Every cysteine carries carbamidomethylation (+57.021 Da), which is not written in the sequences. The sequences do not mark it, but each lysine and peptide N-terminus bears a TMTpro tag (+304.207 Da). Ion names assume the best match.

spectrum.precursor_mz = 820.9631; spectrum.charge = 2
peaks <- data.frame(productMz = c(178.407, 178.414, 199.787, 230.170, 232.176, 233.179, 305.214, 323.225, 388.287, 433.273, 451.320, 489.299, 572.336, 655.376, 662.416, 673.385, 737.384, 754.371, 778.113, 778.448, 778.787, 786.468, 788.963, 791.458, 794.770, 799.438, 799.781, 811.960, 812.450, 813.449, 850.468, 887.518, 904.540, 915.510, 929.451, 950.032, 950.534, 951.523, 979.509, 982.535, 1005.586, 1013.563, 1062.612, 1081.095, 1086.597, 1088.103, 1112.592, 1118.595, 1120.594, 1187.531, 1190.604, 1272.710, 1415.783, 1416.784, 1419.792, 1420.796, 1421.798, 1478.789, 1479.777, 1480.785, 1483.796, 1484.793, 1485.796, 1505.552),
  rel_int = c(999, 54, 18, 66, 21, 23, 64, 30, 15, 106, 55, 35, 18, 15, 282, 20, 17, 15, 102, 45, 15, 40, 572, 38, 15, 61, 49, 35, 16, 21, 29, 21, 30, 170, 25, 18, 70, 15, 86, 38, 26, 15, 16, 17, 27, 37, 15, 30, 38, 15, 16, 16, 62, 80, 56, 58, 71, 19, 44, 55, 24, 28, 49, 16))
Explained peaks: 305.214 = tag ion | 451.320 = y1 | 489.299 = b2 | 572.336 = b3-CH4SO | 662.416 = y3 | 673.385 = b4-CH4SO | 737.384 = b4 | 786.468 = b5-CH4SO | 788.963 = p-CH4SO++ | 791.458 = y4 | 811.960 = p-H2O++ | 812.450 = p-NH3++ | 850.468 = b5 | 887.518 = y5-NH3 | 904.540 = y5 | 915.510 = b6-CH4SO | 979.509 = b6 | 1005.586 = y6 | 1190.604 = b8
Top hit: PSM[Oxidation]TLEPNK
How sure: 99%
Other possibilities: none
Modifications: oxidation on M3
Calculated mass: 1639.9100 Da
Mass error: +1.0 ppm
Share of listed intensity explained: 37%
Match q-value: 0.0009
From protein: CD276 antigen (CD276, Q5ZPR3)

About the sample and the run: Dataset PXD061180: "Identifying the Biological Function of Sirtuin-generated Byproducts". Species: Homo sapiens. Experimental condition: strain: HCT116; material: cell lysate; extract: soluble fraction after 48-58 °C heat gradient; multiplexed treatments: water control, O-acetyl-ADP-ribose, ADP-ribose, nicotinamide, NAD, AMP (1 mM each). Proteins were cut into peptides with trypsin. Peptides were fragmented with HCD and the spectra were recorded on Orbitrap Fusion Lumos.